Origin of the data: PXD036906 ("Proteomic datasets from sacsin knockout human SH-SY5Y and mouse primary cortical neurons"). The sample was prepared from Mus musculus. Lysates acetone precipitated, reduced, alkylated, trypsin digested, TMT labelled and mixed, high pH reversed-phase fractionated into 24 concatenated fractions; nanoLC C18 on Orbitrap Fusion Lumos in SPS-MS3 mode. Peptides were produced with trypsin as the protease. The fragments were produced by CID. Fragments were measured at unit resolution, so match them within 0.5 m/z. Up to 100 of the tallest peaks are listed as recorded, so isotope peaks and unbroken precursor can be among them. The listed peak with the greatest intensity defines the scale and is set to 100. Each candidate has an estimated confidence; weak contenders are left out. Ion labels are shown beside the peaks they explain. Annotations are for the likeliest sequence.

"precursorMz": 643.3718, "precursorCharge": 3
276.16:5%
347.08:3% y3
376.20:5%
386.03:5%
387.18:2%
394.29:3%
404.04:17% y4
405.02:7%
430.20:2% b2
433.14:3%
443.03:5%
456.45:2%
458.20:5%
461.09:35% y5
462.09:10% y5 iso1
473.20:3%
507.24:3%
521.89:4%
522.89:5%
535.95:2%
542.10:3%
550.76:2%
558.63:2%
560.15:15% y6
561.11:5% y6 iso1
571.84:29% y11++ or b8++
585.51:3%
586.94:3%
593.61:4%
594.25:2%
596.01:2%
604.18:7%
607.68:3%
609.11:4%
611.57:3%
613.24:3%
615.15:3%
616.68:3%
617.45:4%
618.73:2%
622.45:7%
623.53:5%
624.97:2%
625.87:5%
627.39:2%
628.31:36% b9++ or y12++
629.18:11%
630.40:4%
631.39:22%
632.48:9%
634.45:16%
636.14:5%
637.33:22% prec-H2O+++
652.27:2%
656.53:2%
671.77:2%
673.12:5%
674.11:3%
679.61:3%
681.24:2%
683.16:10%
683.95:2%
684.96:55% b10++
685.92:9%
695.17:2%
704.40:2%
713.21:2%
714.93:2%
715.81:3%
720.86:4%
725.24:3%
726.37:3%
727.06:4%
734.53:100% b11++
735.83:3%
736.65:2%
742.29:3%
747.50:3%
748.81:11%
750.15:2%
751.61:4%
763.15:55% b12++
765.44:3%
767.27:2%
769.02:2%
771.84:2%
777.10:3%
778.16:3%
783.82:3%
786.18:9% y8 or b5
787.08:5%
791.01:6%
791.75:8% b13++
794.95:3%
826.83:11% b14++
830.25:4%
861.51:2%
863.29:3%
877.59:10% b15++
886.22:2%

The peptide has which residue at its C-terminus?
Arginine, symbol R.

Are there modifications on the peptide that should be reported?
Yes: a TMT 6/10/11-plex tag on the N-terminus.

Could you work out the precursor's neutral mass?
1927.094 Da [(m/z − 1.00728) × 3].

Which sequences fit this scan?
[+229.1629]-SLDQIEQVILVGGATR
Estimated confidence: very strong, 99%
Other possibilities: none found